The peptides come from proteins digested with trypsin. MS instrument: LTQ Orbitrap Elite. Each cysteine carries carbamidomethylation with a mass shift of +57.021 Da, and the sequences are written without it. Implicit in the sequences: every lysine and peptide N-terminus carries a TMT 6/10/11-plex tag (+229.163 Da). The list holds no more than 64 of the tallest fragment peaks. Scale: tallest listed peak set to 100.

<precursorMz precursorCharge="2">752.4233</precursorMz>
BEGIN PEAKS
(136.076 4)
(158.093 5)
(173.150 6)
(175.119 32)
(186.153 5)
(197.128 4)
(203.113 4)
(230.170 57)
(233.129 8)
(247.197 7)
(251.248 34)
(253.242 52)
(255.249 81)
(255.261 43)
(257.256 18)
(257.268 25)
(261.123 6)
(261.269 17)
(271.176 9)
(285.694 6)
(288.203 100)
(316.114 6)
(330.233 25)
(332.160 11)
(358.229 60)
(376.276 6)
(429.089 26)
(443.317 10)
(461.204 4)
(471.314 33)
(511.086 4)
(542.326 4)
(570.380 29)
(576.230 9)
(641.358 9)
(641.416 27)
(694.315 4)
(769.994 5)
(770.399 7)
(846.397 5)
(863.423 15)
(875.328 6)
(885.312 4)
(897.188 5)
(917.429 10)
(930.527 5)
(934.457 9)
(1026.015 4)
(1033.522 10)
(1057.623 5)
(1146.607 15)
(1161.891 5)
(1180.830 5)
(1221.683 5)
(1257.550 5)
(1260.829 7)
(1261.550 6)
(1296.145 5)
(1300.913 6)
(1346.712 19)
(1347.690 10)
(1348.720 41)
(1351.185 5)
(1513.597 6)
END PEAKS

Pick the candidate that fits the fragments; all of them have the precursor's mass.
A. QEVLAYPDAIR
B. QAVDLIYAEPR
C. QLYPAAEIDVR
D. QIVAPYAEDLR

Choose D, QIVAPYAEDLR. Compare the matched b and y ions: 4 for A, 3 for B, 5 for C and 10 for D.

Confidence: 0.99
Fragment assignments:
- y1, 175.119
- y2, 288.203
- y7, 863.423
- y8, 934.457
- y9, 1033.522
- y10, 1146.607
- b1, 358.229
- b2, 471.314
- b3, 570.380
- b4, 641.416
- y1-NH3, 158.093
- y2-NH3, 271.176
- y7-NH3, 846.397
- y8-NH3, 917.429
- a1, 330.233
- a2, 443.317
- int(AED), 316.114
- int(APY), 332.160
- int(PYAE), 461.204
- int(PYAED), 576.230
- Imm-Y, 136.076
- whole tag, 230.170